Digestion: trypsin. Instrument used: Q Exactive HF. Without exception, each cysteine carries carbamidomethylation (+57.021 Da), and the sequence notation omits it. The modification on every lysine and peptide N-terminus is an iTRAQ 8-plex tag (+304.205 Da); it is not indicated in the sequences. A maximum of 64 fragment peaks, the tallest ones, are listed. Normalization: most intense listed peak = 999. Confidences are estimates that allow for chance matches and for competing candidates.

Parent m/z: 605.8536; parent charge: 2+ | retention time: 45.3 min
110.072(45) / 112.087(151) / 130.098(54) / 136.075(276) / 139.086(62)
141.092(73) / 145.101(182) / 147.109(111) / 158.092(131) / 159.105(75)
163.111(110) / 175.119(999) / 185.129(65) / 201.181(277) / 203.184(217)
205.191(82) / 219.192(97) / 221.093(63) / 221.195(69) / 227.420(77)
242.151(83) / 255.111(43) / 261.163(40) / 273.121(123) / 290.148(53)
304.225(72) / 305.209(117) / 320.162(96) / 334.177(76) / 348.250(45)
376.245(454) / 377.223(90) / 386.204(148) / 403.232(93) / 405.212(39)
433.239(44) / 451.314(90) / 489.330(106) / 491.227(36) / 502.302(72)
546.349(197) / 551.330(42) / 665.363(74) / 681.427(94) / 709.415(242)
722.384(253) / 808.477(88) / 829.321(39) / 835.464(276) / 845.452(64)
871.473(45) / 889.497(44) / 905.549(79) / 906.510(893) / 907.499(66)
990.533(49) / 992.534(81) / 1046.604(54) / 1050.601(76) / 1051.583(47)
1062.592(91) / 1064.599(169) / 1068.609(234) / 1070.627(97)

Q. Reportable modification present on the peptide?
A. None.

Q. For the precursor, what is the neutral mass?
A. Result 1209.693 Da; calc: (m/z − 1.00728) × 2.

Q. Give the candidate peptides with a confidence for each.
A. ALGYVLDR, probability 99%

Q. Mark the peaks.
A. 175.119 = y1 | 290.148 = y2 | 403.232 = y3 | 502.302 = y4 | 665.363 = y5 | 722.384 = y6 | 835.464 = y7 | 376.245 = b1 | 489.330 = b2 | 546.349 = b3 | 709.415 = b4 | 808.477 = b5 | 158.092 = y1-NH3 | 273.121 = y2-NH3 | 386.204 = y3-NH3 | 348.250 = a1 | 681.427 = a4 | 221.093 = GY internal | 320.162 = GYV internal | 334.177 = LGY internal | 112.087 = immonium R-NH3 | 136.075 = immonium Y

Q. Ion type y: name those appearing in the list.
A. y1, y2, y3, y4, y5, y6 and y7.

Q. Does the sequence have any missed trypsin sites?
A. The peptide contains none.

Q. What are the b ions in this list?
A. b1, b2, b3, b4 and b5.